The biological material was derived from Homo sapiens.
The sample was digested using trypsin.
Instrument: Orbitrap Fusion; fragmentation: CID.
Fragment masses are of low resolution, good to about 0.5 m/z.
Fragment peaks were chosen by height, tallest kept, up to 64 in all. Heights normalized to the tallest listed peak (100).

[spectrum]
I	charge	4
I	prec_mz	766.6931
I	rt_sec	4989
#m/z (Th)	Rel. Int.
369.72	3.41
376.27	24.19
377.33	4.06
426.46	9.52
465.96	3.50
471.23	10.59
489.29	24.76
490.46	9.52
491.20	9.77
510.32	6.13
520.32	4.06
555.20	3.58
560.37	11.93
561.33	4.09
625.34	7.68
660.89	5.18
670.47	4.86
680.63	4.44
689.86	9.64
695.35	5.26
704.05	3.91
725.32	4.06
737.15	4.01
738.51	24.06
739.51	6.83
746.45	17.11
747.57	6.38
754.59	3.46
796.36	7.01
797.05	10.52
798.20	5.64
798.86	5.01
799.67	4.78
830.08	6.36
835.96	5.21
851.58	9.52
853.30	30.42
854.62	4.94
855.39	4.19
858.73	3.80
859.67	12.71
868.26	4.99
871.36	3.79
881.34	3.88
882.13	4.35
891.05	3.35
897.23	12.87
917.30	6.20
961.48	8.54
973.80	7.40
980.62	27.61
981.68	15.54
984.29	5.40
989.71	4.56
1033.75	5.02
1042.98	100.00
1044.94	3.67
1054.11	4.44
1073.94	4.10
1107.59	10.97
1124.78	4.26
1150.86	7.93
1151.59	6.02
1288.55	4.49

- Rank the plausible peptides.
  * [+229.1629]-LQPGLLEPSELQGLGALEATAWALK[+229.1629]	99%

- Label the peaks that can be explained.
  y1 at 376.27; y1 M+1 at 377.33; b6^2 at 426.46; b2 at 471.23; y2 at 489.29; y2 M+1 at 490.46; y3 at 560.37; y3 M+1 at 561.33; b4 at 625.34; y12^2 at 737.15; b5 at 738.51; b5 M+1 at 739.51; y4 at 746.45; y4 M+1 at 747.57; b6 at 851.58; b14^2 at 853.30; b7 at 980.62; b7 M+1 at 981.68; y7 at 989.71; y18^2 at 1042.98; y19^2 at 1107.59

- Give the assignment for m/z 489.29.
  m/z 489.29, ion y2, the last 2 residues (LK), charge 1+.

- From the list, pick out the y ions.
  y1, y2, y3, y4, y7, y12, y18 and y19.